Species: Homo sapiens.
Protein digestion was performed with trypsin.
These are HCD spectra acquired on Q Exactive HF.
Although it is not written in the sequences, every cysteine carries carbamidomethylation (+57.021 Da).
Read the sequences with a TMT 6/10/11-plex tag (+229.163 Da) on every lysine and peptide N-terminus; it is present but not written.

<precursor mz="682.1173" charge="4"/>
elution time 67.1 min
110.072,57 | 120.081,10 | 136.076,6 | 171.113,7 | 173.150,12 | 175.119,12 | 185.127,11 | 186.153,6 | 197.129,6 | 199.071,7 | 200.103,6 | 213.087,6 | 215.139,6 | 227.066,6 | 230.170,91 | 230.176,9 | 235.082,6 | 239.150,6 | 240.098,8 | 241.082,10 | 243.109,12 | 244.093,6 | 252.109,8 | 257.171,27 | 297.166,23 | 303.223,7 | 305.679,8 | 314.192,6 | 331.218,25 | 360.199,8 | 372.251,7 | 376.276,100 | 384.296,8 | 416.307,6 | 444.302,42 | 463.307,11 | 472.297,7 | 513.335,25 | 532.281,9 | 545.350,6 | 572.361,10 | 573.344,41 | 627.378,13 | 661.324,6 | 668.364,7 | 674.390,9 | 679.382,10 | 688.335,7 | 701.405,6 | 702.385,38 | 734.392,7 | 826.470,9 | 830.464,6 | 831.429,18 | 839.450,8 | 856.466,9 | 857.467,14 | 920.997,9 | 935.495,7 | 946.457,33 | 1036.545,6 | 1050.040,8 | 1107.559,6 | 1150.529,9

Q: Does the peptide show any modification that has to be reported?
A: No.

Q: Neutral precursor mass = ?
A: 2724.440 Da. Working: subtract the proton mass 1.00728 from the m/z, then multiply by 4.

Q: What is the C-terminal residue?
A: Residue: lysine (K).

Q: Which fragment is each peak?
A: 376.276 y1; 513.335 y2; 257.171 y2 2+; 627.378 y3; 314.192 y3 2+; 857.467 y5; 826.470 y12 2+; 331.218 b1; 444.302 b2; 573.344 b3; 702.385 b4; 831.429 b5; 946.457 b6; 1050.040 b16 2+; 305.679 y3-NH3 2+; 839.450 y5-H2O; 668.364 y9-NH3 2+; 303.223 a1; 416.307 a2; 545.350 a3; 674.390 a4; 244.093 int DQ; 252.109 int NH; 110.072 immonium H; 230.170 intact tag

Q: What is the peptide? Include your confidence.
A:
1. TLEEEDQSIVRPLETENHK - very high, 99%

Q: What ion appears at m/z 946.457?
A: It is b6 at m/z 946.457: the first 6 residues (TLEEED), charge 1+.